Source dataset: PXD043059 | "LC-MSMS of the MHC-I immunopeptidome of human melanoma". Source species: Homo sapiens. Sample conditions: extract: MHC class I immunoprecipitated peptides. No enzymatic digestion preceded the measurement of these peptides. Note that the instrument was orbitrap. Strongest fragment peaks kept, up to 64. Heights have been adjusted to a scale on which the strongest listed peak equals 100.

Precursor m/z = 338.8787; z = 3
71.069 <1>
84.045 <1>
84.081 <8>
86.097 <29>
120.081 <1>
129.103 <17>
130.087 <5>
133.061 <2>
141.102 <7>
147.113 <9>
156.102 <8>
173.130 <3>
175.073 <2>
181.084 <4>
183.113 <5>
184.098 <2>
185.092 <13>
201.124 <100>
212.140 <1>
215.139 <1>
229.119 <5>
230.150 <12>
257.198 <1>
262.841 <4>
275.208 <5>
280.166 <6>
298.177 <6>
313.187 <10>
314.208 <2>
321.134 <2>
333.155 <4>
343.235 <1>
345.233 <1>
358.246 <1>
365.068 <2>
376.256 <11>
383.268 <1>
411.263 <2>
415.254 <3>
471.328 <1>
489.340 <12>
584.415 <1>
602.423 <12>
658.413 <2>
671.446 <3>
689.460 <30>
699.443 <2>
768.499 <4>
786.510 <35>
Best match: DIPSIITKK [confident]
Modifications: none; Formula: C46H83N11O14; Share of listed intensity explained: 84%; Protein match: Sorting nexin-14 (SNX14, Q9Y5W7); Position in protein: 185-193; Species: Homo sapiens
Peaks accounted for:
84.081: imm K-NH3
86.097: imm L/I
129.103: y(1)-H2O
130.087: y(1)-NH3
147.113: y(1)
185.092: int(PS)
201.124: a(2)
212.140: int(TK-H2O)
215.139: int(IT)
229.119: b(2)
230.150: int(TK)
257.198: y(2)-H2O
262.841: y(7)^3+
275.208: y(2)
298.177: a(3)
314.208: int(SII)
343.235: int(ITK)
345.233: y(6)^2+
358.246: y(3)-H2O
376.256: y(3)
411.263: int(IPSI)
415.254: int(SIIT)
471.328: y(4)-H2O
489.340: y(4)
584.415: y(5)-H2O
602.423: y(5)
671.446: y(6)-H2O
689.460: y(6)
768.499: y(7)-H2O
786.510: y(7)